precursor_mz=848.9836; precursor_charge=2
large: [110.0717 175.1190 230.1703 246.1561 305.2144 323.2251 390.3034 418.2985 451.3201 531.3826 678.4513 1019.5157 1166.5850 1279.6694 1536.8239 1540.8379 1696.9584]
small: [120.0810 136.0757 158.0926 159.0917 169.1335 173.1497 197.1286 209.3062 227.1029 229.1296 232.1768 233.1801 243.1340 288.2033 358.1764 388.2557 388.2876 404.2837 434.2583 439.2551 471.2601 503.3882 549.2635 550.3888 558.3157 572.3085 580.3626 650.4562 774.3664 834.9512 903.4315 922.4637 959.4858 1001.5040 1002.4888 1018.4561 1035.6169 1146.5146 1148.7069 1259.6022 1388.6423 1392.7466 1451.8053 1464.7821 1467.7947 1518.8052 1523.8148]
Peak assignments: 175.12 (y1 +R); 246.16 (y2 +A); 549.26 (y5 +TSD); 922.46 (y8 +PYL); 1019.52 (y9 +P); 1166.59 (y10 +F); 1279.67 (y11 +L); 418.30 (b1 +[+304.2071]-L); 531.38 (b2 +L); 678.45 (b3 +F); 1035.62 (b6 +PPY); 1148.71 (b7 +L); 1451.81 (b10 +TSD); 158.09 (y1-NH3); 229.13 (y2-NH3); 1001.50 (y9-H2O); 1002.49 (y9-NH3); 390.30 (a1); 503.39 (a2); 650.46 (a3); 1696.96 (precursor); 358.18 (internal PPY); 471.26 (internal PPYL); 572.31 (internal PPYLT); 120.08 (immonium F); 136.08 (immonium Y); 305.21 (intact tag)
Peptide: [+304.2071]-LLFPPYLTSDAR 99%
Formula: C74[13C]7H126N16[15N]2O21 | Calculated mass: 1695.9520 Da | Share of listed intensity explained: 59% | Bonds covered: 8 of 11 | Protein: Ribosomal protein S6 kinase (RPS6KB2, A0A9F5MR22) | Residues the ladder does not order: P5-Y6, T8-D10

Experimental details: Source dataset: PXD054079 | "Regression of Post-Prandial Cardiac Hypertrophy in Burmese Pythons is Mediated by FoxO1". The analysed material came from Python bivittatus. The enzyme used for digestion was trypsin. Mass spectrometer: Q Exactive HF-X. The peak lists were processed by MaxQuant, which moves fragments of known charge to their 1+ m/z.